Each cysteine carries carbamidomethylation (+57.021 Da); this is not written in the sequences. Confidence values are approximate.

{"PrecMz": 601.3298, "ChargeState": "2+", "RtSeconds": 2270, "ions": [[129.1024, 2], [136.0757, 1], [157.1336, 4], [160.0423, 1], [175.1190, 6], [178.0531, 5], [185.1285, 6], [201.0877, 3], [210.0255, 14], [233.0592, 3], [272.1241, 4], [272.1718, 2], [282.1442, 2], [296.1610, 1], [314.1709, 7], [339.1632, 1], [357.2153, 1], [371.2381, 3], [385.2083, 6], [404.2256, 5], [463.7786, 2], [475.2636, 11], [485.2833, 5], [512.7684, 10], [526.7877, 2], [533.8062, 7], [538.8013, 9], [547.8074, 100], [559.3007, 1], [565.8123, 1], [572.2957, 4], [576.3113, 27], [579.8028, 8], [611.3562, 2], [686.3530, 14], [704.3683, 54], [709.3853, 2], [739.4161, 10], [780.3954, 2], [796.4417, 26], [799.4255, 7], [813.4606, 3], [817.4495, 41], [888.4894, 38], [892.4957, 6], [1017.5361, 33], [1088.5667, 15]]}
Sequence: LAEALQTAGATR
Confidence: near certain, 99%
Explained intensity: 54%
Bonds covered: 9 of 11
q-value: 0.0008
Precursor neutral mass: 1200.645 Da
Annotated peaks:
y1: 175.1190
y4: 404.2256
y5: 475.2636
y6: 576.3113
y7: 704.3683
y8: 817.4495
y9: 888.4894
y10: 1017.5361
y11: 1088.5667
b2: 185.1285
b3: 314.1709
b4: 385.2083
y7-H2O: 686.3530
b3-H2O: 296.1610
b7-H2O: 709.3853
a2: 157.1336
a4: 357.2153
int(AE): 201.0877
int(AEA): 272.1241

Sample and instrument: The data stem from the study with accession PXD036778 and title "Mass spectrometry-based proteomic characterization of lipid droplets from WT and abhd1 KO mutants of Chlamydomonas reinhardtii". Sample organism: Chlamydomonas reinhardtii. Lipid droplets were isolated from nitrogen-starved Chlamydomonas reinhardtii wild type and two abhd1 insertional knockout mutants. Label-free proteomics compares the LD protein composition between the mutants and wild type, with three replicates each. The sample: material: isolated lipid droplets; treatment: nitrogen starvation; genotype: wild type. The peptides result from digestion with trypsin. These spectra were measured on Q Exactive HF.